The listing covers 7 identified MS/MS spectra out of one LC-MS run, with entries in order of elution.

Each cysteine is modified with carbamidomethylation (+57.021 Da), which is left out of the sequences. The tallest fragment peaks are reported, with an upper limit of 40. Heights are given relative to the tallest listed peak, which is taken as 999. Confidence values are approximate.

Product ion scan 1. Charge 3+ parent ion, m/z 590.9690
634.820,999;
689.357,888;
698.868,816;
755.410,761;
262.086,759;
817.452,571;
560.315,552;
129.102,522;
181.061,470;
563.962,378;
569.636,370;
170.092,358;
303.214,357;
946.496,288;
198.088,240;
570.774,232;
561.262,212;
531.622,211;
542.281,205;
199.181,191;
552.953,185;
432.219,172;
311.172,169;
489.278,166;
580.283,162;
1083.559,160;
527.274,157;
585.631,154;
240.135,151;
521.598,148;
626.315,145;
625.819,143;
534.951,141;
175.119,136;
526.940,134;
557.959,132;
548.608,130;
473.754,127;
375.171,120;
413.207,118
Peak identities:
303.214  y2 +RK
489.278  y4 +AD
560.315  y5 +A
689.357  y6 +E
817.452  y7 +K
946.496  y8 +E
473.754  y8^2
1083.559  y9 +H
542.281  y9^2
634.820  y11^2 +GQ
698.868  y12^2 +K
755.410  y13^2 +L
552.953  y14^3 +M[Oxidation]
262.086  b2 +NM[Oxidation]
375.171  b3 +L
413.207  b7^2
129.102  y1-18
625.819  y11-18^2
198.088  b2-64
311.172  b3-64
569.636  p-64^3
626.315  y11-18^2 iso1
Match: NM[Oxidation]LKGQHEKEAADRK
Certainty: 0.99
Modifications: oxidation on M2
Precursor mass error: +0.5 ppm
Bond coverage: 11 of 14
Order taken from the database: G5-Q6, A12-D13, R14-K15

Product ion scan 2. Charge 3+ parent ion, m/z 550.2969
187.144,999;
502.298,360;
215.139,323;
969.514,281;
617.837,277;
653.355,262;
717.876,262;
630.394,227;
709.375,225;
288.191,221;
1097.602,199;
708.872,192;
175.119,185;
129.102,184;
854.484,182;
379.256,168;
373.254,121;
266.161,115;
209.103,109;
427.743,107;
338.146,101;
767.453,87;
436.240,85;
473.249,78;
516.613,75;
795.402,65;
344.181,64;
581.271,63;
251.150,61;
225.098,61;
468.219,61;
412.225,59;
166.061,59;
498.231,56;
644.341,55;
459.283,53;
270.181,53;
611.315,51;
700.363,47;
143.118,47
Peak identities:
175.119  y1 +R
373.254  y3 +VV
502.298  y4 +E
630.394  y5 +K
767.453  y6 +H
854.484  y7 +S
427.743  y7^2
969.514  y8 +D
1097.602  y9 +K
617.837  y10^2 +H
653.355  y11^2 +A
717.876  y12^2 +E
516.613  y13^3 +L
215.139  b2 +TL
344.181  b3 +E
795.402  b7
708.872  y12-18^2
187.144  a2
209.103  internal AH
225.098  internal SH
266.161  internal HK
338.146  internal EAH
468.219  internal HKDS
709.375  y12-18^2 iso1
Match: TLEAHKDSHKEVVR
Certainty: 0.99
Modifications: none
Precursor mass error: -0.2 ppm
Bond coverage: 12 of 13
Order taken from the database: none

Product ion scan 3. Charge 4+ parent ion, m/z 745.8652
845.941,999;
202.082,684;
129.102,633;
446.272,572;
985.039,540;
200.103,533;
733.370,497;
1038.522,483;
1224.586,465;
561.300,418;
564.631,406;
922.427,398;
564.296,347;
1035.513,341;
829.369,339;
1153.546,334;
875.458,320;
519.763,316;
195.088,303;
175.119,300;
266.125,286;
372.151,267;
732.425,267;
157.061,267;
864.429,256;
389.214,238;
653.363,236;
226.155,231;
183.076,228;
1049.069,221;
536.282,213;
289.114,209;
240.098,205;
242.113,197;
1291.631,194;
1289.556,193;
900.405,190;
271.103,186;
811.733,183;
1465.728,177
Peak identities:
175.119  y1 +R
446.272  y4 +VAT
561.300  y5 +D
875.458  y8 +EGK
1038.522  y9 +Y
519.763  y9^2
1153.546  y10 +D
1224.586  y11 +A
1465.728  y14 +GAL
733.370  y14^2
845.941  y16^2 +PK
564.296  y16^3
202.082  b2 +SN
289.114  b3 +S
1289.556  b13
271.103  b3-18
372.151  b4-18
200.103  internal AQ
226.155  internal PK
564.631  y16^3 iso1
Match: SNSTAAQEDAKADPKGALADYEGKDVATR isolated at M+1
Certainty: 0.90
Modifications: none
Bond coverage: 11 of 28
Order taken from the database: S1-N2, T4-D13, P14-K15, G16-L18, E22-K24, V26-T28

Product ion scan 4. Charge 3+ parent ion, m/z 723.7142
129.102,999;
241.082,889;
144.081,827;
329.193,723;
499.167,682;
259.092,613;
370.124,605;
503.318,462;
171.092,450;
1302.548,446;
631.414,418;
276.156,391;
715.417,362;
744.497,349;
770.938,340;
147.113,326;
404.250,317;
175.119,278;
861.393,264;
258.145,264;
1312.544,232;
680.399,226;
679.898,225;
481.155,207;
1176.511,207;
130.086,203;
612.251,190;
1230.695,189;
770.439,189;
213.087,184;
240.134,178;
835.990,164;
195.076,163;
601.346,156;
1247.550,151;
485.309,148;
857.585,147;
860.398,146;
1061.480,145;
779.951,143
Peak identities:
147.113  y1 +K
276.156  y2 +E
404.250  y3 +K
503.318  y4 +V
631.414  y5 +K
744.497  y6 +L
857.585  y7 +L
1230.695  y10 +DEE
679.898  y11^2 +K
715.417  y12^2 +A
835.990  y14^2 +LQ
241.082  b2 +[Gln->pyro-Glu]-QE
370.124  b3 +E
499.167  b4 +E
612.251  b5 +L
1312.544  b11
129.102  y1-18
130.086  y1-17
258.145  y2-18
485.309  y4-18
770.439  y13-18^2
770.938  y13-17^2
481.155  b4-18
213.087  a2
259.092  internal EE
680.399  y11^2 iso1
Match: [Gln->pyro-Glu]-QEEELQAKDEELLKVKEK
Certainty: 0.99
Modifications: cyclisation to pyroglutamate on the N-terminus
Precursor mass error: -0.2 ppm
Bond coverage: 14 of 17
Order taken from the database: Q1-E2, D9-E11

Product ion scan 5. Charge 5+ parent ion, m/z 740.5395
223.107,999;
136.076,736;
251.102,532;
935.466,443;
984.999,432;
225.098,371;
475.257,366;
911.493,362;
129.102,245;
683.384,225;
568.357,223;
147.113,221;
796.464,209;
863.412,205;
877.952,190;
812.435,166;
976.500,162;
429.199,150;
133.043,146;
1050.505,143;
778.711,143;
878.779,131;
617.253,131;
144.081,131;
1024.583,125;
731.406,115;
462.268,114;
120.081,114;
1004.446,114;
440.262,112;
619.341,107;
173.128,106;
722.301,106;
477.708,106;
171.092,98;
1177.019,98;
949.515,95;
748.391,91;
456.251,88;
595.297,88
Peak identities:
147.113  y1 +K
440.262  y4 +GHV
568.357  y5 +K
683.384  y6 +D
796.464  y7 +I
911.493  y8 +D
456.251  y8^2
1024.583  y9 +L
225.098  b2 +SH
595.297  b5 +NKQ
429.199  b7^2 +FD
129.102  y1-18
477.708  b8-17^2
120.081  immonium F
133.043  immonium C(cam)
136.076  immonium Y
Match: SHNKQFDNYGEEFTMHDTIGCYLDIDKGHVK
Certainty: 0.90
Modifications: only the fixed ones
Precursor mass error: +1.2 ppm
Bond coverage: 10 of 30
Order taken from the database: S1-H2, N3-Q5, F6-D7, N8-Y22, G28-V30

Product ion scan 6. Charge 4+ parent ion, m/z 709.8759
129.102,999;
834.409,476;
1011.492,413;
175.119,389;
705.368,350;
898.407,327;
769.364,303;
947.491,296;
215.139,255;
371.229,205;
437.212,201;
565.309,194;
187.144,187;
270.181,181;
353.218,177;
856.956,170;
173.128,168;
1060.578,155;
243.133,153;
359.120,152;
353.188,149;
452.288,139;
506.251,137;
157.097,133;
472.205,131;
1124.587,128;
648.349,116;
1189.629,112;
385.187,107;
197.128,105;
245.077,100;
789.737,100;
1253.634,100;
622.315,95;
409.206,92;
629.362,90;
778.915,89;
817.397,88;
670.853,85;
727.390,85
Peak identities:
175.119  y1 +R
437.212  y3 +FD
565.309  y4 +K
769.364  y6 +GM[Oxidation]
385.187  y6^2
898.407  y7 +E
1011.492  y8 +I
506.251  y8^2
1124.587  y9 +I
789.737  y20^3
670.853  y23^4 +ITV
157.097  b2 +GV
270.181  b3 +I
371.229  b4 +T
856.956  b16^2
648.349  y5-64
353.188  y6-64^2
834.409  y7-64
947.491  y8-64
1060.578  y9-64
353.218  b4-18
452.288  b5-18
129.102  a2
705.368  p-18^4
187.144  internal IT-28
197.128  internal IT-18
215.139  internal IT
243.133  internal EL
245.077  internal DE
359.120  internal NDE
472.205  internal LNDE
Match: GVITVKDGKTLNDELEIIEGM[Oxidation]KFDR
Certainty: 0.99
Modifications: oxidation on M21
Precursor mass error: +2.0 ppm
Bond coverage: 11 of 24
Order taken from the database: G1-V2, K6-E16, G20-M21, F23-D24

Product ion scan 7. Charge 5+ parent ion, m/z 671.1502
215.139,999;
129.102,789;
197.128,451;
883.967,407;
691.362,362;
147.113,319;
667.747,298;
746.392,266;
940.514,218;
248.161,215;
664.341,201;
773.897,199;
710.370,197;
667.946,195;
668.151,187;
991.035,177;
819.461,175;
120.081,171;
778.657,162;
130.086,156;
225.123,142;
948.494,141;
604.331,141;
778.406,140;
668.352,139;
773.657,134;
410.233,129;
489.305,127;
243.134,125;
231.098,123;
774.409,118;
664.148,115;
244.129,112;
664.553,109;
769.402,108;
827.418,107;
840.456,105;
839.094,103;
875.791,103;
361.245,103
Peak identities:
147.113  y1 +K
248.161  y2 +T
361.245  y3 +L
489.305  y4 +Q
604.331  y5 +D
691.362  y6 +S
819.461  y7 +K
410.233  y7^2
948.494  y8 +E
710.370  y12^2
840.456  y14^2 +FI
883.967  y15^2 +S
940.514  y16^2 +L
991.035  y17^2 +T
243.134  b2 +EI
129.102  y1-18
130.086  y1-17
225.123  b2-18
215.139  a2
667.747  p-17^5
231.098  internal ET
244.129  internal DK
120.081  immonium F
667.946  p-17^5 iso1
668.151  p-17^5 iso2
668.352  p-17^5 iso3
Match: EIEDKLKQEEETLSFIRDSLEKSDQLTK
Certainty: 0.99
Modifications: none
Precursor mass error: +1.6 ppm
Bond coverage: 14 of 27
Order taken from the database: E1-I2, E3-E11, F15-I16, R17-L20

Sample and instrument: The sample derives from Homo sapiens. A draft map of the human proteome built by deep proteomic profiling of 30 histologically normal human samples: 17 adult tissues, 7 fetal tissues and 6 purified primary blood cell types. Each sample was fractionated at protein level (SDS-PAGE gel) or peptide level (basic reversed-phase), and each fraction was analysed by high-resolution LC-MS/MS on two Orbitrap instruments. Sample details: clinical group: histologically normal; time: fetal; material: ovary; extract: basic reversed-phase peptide fractionation; method: basic reversed-phase fractionation, LTQ Orbitrap Elite; fraction: 23. Cleaved with trypsin. The fragmentation method was HCD.